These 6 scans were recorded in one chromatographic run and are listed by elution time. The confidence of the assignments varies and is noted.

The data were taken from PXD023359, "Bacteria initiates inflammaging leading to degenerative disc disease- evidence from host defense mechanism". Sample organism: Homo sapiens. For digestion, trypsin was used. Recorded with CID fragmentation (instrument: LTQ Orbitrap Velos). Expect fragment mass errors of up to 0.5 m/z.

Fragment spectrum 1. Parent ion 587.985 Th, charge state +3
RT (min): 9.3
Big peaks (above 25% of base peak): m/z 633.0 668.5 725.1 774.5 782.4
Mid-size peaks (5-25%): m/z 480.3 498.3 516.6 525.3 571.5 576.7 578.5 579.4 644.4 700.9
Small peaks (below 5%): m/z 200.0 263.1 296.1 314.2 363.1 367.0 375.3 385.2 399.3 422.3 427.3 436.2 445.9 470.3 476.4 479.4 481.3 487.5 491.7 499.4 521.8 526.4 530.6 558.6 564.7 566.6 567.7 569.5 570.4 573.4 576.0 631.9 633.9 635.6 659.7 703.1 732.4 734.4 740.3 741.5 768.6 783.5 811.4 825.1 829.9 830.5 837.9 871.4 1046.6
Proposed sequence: no peptide assigned
Precursor neutral mass: 1760.933 Da

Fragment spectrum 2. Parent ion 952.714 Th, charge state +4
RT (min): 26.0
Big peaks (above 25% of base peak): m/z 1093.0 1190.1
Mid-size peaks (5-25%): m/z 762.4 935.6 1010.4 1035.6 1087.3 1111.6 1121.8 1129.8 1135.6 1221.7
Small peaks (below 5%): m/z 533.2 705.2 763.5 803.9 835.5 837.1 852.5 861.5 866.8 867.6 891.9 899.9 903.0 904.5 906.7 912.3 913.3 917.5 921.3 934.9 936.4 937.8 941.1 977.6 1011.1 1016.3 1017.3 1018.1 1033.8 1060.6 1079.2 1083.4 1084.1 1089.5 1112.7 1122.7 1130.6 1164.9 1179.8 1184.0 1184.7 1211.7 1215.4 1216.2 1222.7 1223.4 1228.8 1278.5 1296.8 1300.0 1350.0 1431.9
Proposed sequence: unknown
Precursor neutral mass: 3806.827 Da

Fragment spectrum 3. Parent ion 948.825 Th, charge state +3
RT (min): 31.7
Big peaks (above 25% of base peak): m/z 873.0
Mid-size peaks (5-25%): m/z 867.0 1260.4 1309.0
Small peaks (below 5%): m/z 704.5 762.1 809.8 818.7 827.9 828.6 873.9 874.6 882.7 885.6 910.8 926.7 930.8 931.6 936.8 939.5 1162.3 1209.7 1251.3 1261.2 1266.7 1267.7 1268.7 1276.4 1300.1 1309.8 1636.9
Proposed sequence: DLPPDTTLLDLQN[+0.9840]NKITEIKDGDFK
Confidence: 40%
Alternatives: DLPPDTTLLDLQNN[+0.9840]KITEIKDGDFK - 20%; DLPPDTTLLDLQ[+0.9840]NNKITEIKDGDFK - 5%; another sequence or form - 35%
Precursor neutral mass: 2843.453 Da
Ion assignments for the first candidate: {"704.5": "y12 2+", "873.0": "y23 3+", "882.7": "y15 2+", "930.8": "y16-H2O 2+", "1260.4": "y22 2+", "1276.4": "b23 2+", "1309.0": "y23 2+"}

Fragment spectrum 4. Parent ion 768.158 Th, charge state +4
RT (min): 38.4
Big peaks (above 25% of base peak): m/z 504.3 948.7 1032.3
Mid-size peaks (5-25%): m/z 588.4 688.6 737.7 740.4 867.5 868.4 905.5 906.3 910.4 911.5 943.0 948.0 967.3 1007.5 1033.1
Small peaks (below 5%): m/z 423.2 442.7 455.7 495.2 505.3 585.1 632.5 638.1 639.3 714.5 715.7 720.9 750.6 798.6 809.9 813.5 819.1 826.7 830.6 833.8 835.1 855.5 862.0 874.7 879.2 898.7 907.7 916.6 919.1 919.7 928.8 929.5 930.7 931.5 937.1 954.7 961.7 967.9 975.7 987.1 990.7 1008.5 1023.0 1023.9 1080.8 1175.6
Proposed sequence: LLQLPLGFLYVHHTYVPAPPC[+71.0371]TDFTR
Confidence: 40%
Alternatives: another sequence or form - 60%
Precursor neutral mass: 3068.603 Da
Ion assignments: {"423.2": "y3", "455.7": "y7 2+", "504.3": "y8 2+", "588.4": "y10 2+", "639.3": "y5", "688.6": "b18 3+", "813.5": "y6", "868.4": "y22 3+", "910.4": "y7", "911.5": "y7 iso1", "948.0": "b16 2+", "1007.5": "y8", "1008.5": "y8 iso1", "1032.3": "b18 2+", "1175.6": "y10"}

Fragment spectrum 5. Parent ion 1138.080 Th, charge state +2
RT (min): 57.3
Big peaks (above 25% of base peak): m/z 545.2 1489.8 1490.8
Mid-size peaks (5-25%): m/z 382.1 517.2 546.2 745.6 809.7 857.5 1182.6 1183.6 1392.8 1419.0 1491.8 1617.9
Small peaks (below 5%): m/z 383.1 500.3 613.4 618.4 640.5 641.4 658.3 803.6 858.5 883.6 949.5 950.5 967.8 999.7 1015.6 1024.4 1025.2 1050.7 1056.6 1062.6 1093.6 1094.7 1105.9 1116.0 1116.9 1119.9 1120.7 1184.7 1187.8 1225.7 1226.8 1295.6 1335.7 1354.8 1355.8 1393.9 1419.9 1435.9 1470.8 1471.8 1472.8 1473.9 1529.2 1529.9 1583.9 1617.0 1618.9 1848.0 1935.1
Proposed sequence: LD[-18.0106]GNYLKPPIPLDLMMC[+57.0215]FR
Confidence: 65%
Alternatives: another sequence or form - 35%
Precursor neutral mass: 2274.145 Da
Ion assignments: {"382.1": "b4", "383.1": "b4 iso1", "517.2": "a5", "545.2": "b5", "546.2": "b5 iso1", "613.4": "y4", "658.3": "b6", "745.6": "y12 2+", "809.7": "y13 2+", "857.5": "y6", "858.5": "y6 iso1", "883.6": "b8", "1093.6": "b10", "1094.7": "b10 iso1", "1182.6": "y9", "1183.6": "y9 iso1", "1392.8": "y11", "1393.9": "y11 iso1", "1419.0": "b13", "1419.9": "b13 iso1", "1489.8": "y12", "1490.8": "y12 iso1", "1617.9": "y13", "1618.9": "y13 iso1"}

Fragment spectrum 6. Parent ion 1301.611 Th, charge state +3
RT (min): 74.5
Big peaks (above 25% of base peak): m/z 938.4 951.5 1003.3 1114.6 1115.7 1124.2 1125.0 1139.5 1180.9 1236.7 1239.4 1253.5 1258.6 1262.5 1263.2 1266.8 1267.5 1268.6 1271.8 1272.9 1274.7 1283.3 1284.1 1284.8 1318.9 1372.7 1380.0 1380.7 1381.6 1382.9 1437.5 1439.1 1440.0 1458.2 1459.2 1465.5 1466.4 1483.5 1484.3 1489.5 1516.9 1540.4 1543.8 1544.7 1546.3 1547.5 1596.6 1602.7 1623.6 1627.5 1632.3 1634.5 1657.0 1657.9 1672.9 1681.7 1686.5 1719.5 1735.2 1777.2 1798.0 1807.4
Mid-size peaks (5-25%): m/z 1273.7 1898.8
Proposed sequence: unknown
Precursor neutral mass: 3901.811 Da